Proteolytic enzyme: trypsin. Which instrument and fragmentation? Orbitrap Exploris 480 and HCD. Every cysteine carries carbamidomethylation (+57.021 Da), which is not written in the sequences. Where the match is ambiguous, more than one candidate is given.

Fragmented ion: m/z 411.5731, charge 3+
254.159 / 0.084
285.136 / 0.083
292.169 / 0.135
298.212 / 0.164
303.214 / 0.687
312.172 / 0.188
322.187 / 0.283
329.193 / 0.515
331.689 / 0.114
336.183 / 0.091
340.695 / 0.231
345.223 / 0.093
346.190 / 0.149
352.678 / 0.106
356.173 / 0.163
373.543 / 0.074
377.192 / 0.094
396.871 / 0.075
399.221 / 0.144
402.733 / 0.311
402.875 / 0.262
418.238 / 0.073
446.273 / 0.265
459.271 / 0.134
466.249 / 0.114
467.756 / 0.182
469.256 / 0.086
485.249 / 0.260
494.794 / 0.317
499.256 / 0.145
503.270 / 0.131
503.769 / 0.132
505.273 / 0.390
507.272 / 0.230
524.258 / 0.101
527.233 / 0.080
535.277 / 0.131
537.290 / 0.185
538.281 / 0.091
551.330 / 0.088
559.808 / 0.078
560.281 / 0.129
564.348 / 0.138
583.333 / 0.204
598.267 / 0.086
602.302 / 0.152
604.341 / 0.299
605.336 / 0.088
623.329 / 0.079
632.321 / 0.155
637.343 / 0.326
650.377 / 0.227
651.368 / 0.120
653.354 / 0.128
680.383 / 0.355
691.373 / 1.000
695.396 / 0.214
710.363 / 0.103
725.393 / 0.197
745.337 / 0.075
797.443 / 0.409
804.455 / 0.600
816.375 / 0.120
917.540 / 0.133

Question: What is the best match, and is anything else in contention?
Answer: MLALLSVSDKR (confident)

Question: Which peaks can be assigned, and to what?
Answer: 303.21 y2; 418.24 y3; 505.27 y4; 604.34 y5; 691.37 y6; 346.19 y6²⁺; 804.46 y7; 402.73 y7²⁺; 917.54 y8; 459.27 y8²⁺; 494.79 y9²⁺; 551.33 y10²⁺; 298.21 int(LAL)
Another precursor seems to contribute: FAFAHGGGAFPHTLGR [z=4] - 345.22 y3; 446.27 y4; 583.33 y5; 680.38 y6; 745.34 b8; 816.38 b9